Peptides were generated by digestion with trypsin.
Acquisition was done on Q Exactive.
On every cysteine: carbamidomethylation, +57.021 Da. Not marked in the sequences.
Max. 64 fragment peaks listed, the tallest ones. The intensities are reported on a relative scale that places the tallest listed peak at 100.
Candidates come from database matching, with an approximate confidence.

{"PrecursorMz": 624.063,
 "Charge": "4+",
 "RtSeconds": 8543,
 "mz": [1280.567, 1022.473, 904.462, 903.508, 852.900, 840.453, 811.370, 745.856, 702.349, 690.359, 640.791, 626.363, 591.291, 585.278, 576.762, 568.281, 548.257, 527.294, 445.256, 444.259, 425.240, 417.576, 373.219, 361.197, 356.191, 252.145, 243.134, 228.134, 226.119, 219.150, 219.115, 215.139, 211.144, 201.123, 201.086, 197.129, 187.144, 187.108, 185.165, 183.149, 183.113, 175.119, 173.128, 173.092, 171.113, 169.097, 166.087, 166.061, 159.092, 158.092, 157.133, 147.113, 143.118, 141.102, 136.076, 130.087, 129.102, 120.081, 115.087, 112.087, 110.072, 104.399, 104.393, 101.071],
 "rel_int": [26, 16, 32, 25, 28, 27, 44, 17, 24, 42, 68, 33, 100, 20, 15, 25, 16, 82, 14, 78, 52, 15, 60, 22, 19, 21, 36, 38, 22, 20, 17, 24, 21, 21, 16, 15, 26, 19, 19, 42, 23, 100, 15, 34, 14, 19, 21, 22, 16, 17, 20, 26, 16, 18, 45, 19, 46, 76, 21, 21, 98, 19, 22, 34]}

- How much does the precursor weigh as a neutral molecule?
  The neutral mass is 2492.223 Da, from (m/z − 1.00728) × 4.

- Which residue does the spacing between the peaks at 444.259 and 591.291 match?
  The gap amounts to 147.032; the matching residue is methionine (M) with oxidation at residue mass 147.035.

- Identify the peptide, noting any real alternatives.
  AGARPDQDFHGQPLVDVVM(ox)APTR (firm, 99%)

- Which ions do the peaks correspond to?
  [(175.12, "y1"), (591.29, "y5"), (110.07, "immonium H"), (527.29, "y5-CH4SO"), (444.26, "y4"), (120.08, "immonium F"), (640.79, "b12 2+"), (373.22, "y3"), (425.24, "PLVD internal"), (811.37, "b8"), (690.36, "y6"), (183.15, "PL-CO internal"), (101.07, "a2"), (626.36, "y6-CH4SO"), (904.46, "y8"), (852.90, "b16 2+"), (840.45, "y8-CH4SO"), (1280.57, "b12"), (568.28, "b6"), (226.12, "QP internal"), (211.14, "PL internal"), (112.09, "immonium R-NH3"), (356.19, "y3-NH3"), (169.10, "AP internal"), (141.10, "AP-CO internal"), (158.09, "y1-NH3"), (745.86, "b14 2+"), (548.26, "b10 2+"), (576.76, "b11 2+")]